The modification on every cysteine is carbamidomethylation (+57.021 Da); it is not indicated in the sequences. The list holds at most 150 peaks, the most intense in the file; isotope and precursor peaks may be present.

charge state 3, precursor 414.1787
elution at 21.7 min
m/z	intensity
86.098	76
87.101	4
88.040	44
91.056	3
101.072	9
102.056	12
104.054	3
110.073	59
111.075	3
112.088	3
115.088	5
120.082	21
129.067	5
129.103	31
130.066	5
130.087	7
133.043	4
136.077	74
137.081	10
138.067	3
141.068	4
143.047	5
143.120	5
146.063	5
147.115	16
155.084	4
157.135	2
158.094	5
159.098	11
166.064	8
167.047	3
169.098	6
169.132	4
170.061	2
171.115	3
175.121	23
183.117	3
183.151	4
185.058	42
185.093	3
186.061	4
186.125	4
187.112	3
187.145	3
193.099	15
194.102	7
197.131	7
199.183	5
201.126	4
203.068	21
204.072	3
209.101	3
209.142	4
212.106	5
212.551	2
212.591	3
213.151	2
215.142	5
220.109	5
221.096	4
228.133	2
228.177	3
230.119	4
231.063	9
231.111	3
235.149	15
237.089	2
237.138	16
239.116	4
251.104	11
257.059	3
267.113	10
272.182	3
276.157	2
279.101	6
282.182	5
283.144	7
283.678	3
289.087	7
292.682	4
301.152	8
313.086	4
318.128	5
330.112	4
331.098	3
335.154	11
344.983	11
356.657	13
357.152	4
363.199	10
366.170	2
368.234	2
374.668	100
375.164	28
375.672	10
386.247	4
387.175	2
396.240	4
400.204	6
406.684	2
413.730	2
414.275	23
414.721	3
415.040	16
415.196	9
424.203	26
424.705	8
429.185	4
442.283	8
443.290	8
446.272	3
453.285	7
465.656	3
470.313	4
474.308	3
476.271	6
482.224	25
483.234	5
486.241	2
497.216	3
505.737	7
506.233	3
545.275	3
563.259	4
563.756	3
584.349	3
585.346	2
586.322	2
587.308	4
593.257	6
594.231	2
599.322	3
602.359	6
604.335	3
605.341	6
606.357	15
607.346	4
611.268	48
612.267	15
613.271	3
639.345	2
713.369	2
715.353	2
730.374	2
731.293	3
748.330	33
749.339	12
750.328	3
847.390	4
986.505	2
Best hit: DDYVHEFCR
Certainty: 99%
Other contenders: none found
Mods: only the fixed ones
Molecular formula: C53H73N15O18S
Precursor mass error: +13.2 ppm
Intensity explained: 47%
Cleavages seen: 7 of 8
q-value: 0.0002
Taxon: Homo sapiens
Neutral mass: 1239.514 Da
Stretches of unproven order: none
Peak labels: a(1) 88.040, imm E 102.056, imm H 110.073, imm H+i 111.075, imm R-NH3 112.088, imm F 120.082, imm C(cam) 133.043, imm Y 136.077, imm Y+i 137.081, y(1)-NH3 158.094, y(1) 175.121, a(2) 203.068, a(2)+i 204.072, internal VH-CO 209.142, b(2) 231.063, internal VH 237.138, internal HE-CO 239.116, internal DY-CO 251.104, internal HE 267.113, internal DY 279.101, y(2)-NH3 318.128, y(2) 335.154, y(5)^2 374.668, internal YVH 400.204, y(6)^2 424.203, y(6)^2+i 424.705, y(3) 482.224, y(7)^2 505.737, y(4)-H2O 593.257, y(4) 611.268, y(4)+i 612.267, y(4)+2i 613.271, y(5) 748.330, y(5)+i 749.339

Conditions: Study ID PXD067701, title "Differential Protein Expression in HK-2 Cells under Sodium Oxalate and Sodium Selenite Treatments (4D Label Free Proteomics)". The sample is from Homo sapiens. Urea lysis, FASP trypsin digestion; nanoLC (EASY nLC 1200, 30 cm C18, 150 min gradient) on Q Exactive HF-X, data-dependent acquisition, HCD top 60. Sample conditions: strain: HK-2; material: cells; treatment: sodium oxalate. Proteins were cut into peptides with trypsin. These are HCD spectra.